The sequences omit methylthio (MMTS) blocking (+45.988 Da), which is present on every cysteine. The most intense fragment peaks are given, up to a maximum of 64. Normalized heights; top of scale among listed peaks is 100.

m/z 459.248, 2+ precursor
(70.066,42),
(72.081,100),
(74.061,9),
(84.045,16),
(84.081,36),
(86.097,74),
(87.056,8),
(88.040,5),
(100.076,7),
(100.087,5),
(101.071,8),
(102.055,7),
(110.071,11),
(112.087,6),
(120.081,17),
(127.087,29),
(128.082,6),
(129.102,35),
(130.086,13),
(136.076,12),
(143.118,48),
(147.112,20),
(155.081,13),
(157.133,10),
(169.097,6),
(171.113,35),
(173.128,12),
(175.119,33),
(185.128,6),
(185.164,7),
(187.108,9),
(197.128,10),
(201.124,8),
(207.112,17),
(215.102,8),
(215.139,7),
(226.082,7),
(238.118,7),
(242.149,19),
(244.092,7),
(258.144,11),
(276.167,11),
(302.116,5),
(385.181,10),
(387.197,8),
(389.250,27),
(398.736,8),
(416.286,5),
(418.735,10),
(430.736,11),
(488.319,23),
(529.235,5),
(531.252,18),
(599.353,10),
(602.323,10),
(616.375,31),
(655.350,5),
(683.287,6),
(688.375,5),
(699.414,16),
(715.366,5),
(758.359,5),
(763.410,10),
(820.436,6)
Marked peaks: 70.066 is imm(P), 72.081 is imm(V), 74.061 is imm(T), 84.045 is imm(Q-NH3), 86.097 is imm(L/I), 101.071 is imm(Q), 112.087 is imm(R-NH3), 127.087 is a2, 155.081 is b2, 175.119 is y1, 197.128 is int(LT-H2O), 215.139 is int(LT), 238.118 is b3-CH4SO, 276.167 is y2, 302.116 is b3, 389.250 is y3, 398.736 is y7-CH4SO^2+, 430.736 is y7^2+, 488.319 is y4, 599.353 is y5-NH3, 616.375 is y5, 699.414 is y6-CH4SO, 763.410 is y6
Candidates: {"GPM[Oxidation]QVLTR": "99%"}
Mods: oxidation on M3; Molecular formula: C38H68N12O12S; Theoretical neutral mass: 916.4800 Da; Order taken from the database: none

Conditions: Derived from Saccharomyces cerevisiae. Experimental condition: material: whole cell lysate, affinity pulldown eluate; medium: YPD; time: mid-exponential phase. Digestion enzyme: trypsin. The measurements were made on Q Exactive.